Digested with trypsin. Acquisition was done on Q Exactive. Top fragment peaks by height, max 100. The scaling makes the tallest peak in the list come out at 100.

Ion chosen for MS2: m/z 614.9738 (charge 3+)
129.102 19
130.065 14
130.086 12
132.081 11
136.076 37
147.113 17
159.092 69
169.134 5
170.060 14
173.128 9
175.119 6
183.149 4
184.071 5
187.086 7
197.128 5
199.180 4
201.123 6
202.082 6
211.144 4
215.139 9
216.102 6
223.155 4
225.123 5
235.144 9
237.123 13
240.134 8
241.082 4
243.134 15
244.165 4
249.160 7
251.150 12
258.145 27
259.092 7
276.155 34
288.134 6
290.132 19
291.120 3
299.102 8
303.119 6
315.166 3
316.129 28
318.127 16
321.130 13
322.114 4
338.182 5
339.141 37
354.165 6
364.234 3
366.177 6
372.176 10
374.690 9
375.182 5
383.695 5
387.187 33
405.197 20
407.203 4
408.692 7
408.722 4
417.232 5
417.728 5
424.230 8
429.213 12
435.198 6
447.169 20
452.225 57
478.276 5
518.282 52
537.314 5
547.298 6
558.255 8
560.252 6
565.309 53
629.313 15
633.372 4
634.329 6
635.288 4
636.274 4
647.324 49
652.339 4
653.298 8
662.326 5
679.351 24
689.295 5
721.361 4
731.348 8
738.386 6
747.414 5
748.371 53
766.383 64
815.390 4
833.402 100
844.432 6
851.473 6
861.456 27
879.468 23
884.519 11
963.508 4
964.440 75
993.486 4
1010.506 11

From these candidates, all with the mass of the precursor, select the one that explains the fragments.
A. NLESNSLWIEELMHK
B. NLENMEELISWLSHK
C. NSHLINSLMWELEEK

The answer is C, NSHLINSLMWELEEK.

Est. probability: 0.99
What each peak is: 147.113 y1 +K, 276.155 y2 +E, 405.197 y3 +E, 518.282 y4 +L, 647.324 y5 +E, 833.402 y6 +W, 964.440 y7 +M, 202.082 b2 +NS, 339.141 b3 +H, 452.225 b4 +L, 565.309 b5 +I, 679.351 b6 +N, 766.383 b7 +S, 383.695 b7++, 879.468 b8 +L, 1010.506 b9 +M, 129.102 y1-H2O, 130.086 y1-NH3, 258.145 y2-H2O, 387.187 y3-H2O, 629.313 y5-H2O, 815.390 y6-H2O, 408.692 y6-NH3++, 184.071 b2-H2O, 321.130 b3-H2O, 322.114 b3-NH3, 435.198 b4-NH3, 547.298 b5-H2O, 662.326 b6-NH3, 748.371 b7-H2O, 374.690 b7-H2O++, 375.182 b7-NH3++, 861.456 b8-H2O, 993.486 b9-NH3, 424.230 a4, 537.314 a5, 738.386 a7, 851.473 a8, 173.128 SL-CO internal, 201.123 SL internal, 215.139 EL-CO internal, 223.155 HL-CO internal, 225.123 EL-H2O internal, 241.082 EE-H2O internal, 243.134 EL internal, 251.150 HL internal, 259.092 EE internal, 288.134 WE-CO internal, 290.132 MW-CO internal, 315.166 INS internal, 316.129 WE internal, 318.127 MW internal, 338.182 SHL internal, 354.165 ELE-H2O internal, 364.234 HLI internal, 372.176 ELE internal, 429.213 WEL internal, 447.169 MWE internal, 478.276 HLIN internal, 558.255 WELE internal, 560.252 LMWE internal, 159.092 immonium W